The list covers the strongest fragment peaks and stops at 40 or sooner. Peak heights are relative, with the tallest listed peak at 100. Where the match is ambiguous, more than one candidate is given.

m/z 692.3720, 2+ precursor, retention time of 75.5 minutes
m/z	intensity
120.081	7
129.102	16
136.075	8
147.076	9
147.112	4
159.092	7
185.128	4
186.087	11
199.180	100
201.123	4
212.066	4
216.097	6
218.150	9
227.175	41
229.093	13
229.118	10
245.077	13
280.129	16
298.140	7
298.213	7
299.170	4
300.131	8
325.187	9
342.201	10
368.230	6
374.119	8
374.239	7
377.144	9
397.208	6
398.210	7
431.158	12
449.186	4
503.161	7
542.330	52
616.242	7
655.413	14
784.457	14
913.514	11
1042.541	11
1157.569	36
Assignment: LIDEEELPAGVAK [near certain, 99%]
Modifications: none
Molecular formula: C61H102N14O22
Calculated monoisotopic mass: 1382.7293 Da
Error: +0.1 ppm
Matched intensity: 69%
Bonds covered: 8 of 12
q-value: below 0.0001
Protein match: Uncharacterized protein (NEMVEDRAFT_v1g197490, A7RI76)
Organism: Nematostella vectensis
Neutral mass: 1382.729 Da
Order not shown by the fragments: P8-A9, G10-V11
Peak identities: 147.11 [y1]; 218.15 [y2]; 374.24 [y4]; 542.33 [y6]; 655.41 [y7]; 784.46 [y8]; 1042.54 [y10]; 1157.57 [y11]; 227.18 [b2]; 342.20 [b3]; 129.10 [y1-H2O]; 201.12 [y2-NH3]; 199.18 [a2]; 229.12 [internal-ID]; 245.08 [internal-DE]; 299.17 [internal-AGVA]; 325.19 [internal-PAGV]; 374.12 [internal-DEE]; 503.16 [internal-DEEE]

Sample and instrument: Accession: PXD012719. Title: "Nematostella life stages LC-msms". The specimen is from Nematostella vectensis. The protein sample was treated with trypsin for digestion. Instrument: Q Exactive; fragmentation: HCD.